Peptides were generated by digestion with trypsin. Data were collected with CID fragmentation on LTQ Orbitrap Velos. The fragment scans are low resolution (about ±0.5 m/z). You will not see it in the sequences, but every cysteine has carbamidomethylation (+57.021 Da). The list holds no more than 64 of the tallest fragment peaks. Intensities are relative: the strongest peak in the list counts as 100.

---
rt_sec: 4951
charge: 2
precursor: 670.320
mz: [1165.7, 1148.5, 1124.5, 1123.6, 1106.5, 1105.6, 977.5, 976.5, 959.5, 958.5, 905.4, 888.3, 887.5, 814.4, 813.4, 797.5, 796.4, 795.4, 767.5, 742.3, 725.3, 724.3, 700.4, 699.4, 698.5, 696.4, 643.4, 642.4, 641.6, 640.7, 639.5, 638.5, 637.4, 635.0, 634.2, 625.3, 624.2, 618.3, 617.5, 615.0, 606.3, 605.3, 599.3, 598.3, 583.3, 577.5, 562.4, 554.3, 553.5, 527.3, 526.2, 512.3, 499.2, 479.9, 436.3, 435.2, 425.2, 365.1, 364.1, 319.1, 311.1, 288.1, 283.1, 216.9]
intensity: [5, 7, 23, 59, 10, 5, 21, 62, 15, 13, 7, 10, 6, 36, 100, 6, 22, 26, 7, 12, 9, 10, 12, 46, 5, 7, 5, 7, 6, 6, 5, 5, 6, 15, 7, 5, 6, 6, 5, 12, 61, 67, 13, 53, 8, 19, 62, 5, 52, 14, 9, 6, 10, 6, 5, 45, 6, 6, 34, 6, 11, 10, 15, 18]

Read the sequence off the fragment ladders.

From precursor m/z 670.320 and charge 2+, the neutral mass comes to 1338.625 Da.

y series, C-terminal end first, starting from the mass of water plus a proton (19.018):
y2 288.1: +269.1 = tentatively L/I + R, order unknown
y3 435.2: +147.1 = F
y4 598.3: +163.1 = Y
y5 699.4: +101.1 = T
y6 813.4: +114.0 = N
y7 976.5: +163.1 = Y
y8 1123.6: +147.1 = F
Step from the final y ion to the whole peptide (MH+): 216.0 = tentatively D + T, or E + S, order unknown

Start at 1.007 (a proton) and follow the b series from the N-terminus:
b2 216.9: +215.9 = tentatively D + T, or E + S, order unknown
b3 364.1: +147.2 = F
b4 527.3: +163.2 = Y
b6 742.3: +215.0 = tentatively K/Q + S, or N + T, order unknown
b7 905.4: +163.1 = Y
Subtracting water and the last b ion from MH+: 416.2 = residues not identified by this step

Result: <215.9>FYNTYF<269.1>, incomplete where a mass is shown.

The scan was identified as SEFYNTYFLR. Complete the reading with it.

Gap 215.9 -> SE (216.075)
Gap 269.1 -> LR (269.185)
The peptide's calculated mass is 1338.624 Da.

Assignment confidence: very high
Fragment assignments:
* 216.9 = b2+
* 288.1 = y2+
* 364.1 = b3+
* 365.1 = b3+ M+1
* 435.2 = y3+
* 436.3 = y3+ M+1
* 499.2 = a4+
* 527.3 = b4+
* 553.5 = y8-H2O++
* 562.4 = y8++
* 598.3 = y4+
* 599.3 = y4+ M+1
* 624.2 = b5-NH3+
* 699.4 = y5+
* 700.4 = y5+ M+1
* 724.3 = b6-H2O+
* 742.3 = b6+
* 795.4 = y6-H2O+
* 813.4 = y6+
* 814.4 = y6+ M+1
* 887.5 = b7-H2O+
* 888.3 = b7-NH3+
* 905.4 = b7+
* 958.5 = y7-H2O+
* 959.5 = y7-NH3+
* 976.5 = y7+
* 977.5 = y7+ M+1
* 1105.6 = y8-H2O+
* 1106.5 = y8-NH3+
* 1123.6 = y8+
* 1124.5 = y8+ M+1
* 1148.5 = b9-NH3+